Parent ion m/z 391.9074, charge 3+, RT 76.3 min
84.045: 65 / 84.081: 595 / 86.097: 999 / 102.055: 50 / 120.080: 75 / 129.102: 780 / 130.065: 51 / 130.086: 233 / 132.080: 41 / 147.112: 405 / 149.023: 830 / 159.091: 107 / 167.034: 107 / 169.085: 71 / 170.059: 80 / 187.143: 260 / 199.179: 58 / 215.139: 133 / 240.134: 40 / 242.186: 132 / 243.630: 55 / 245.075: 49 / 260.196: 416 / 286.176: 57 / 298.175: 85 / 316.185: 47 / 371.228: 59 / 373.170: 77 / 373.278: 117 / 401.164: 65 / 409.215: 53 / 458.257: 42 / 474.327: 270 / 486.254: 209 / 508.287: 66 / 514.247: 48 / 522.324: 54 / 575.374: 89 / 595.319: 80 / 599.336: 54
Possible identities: {"LKEDLTTILK": 0.99}
Chemical formula: C53H96N12O17 | Calculated monoisotopic mass: 1172.7016 Da | Error: -1.1 ppm | Explained intensity: 73% | Backbone bonds with an ion: 8 of 9 | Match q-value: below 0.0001 | Protein match: ELMOD (MEDL_60863, A0A8S3UUX6) | Protein positions: 267-276 | Precursor neutral mass: 1172.700 Da | Residues the ladder does not order: L1-K2
Annotated peaks:
m/z 84.045: imm. E-H2O
m/z 84.081: imm. K-NH3
m/z 86.097: imm. L/I
m/z 102.055: imm. E
m/z 129.102: y1-H2O
m/z 130.086: y1-NH3
m/z 147.112: y1
m/z 187.143: y3++
m/z 215.139: int(LT)
m/z 242.186: b2
m/z 243.630: b4++
m/z 245.075: int(ED)
m/z 260.196: y2
m/z 298.175: int(LTT-H2O)
m/z 316.185: int(LTT)
m/z 371.228: b3
m/z 373.170: int(KED)
m/z 373.278: y3
m/z 458.257: y8-NH3++
m/z 474.327: y4
m/z 486.254: b4
m/z 575.374: y5
m/z 599.336: b5

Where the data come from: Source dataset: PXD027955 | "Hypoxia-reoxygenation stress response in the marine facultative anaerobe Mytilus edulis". The sample material stems from Mytilus edulis. Sample conditions: material: digestive gland mitochondria; extract: phosphoprotein enrichment; treatment: hypoxia-reoxygenation (10 min anoxia, 15 min reoxygenation). The peptides come from proteins digested with trypsin. These spectra were measured on Q Exactive.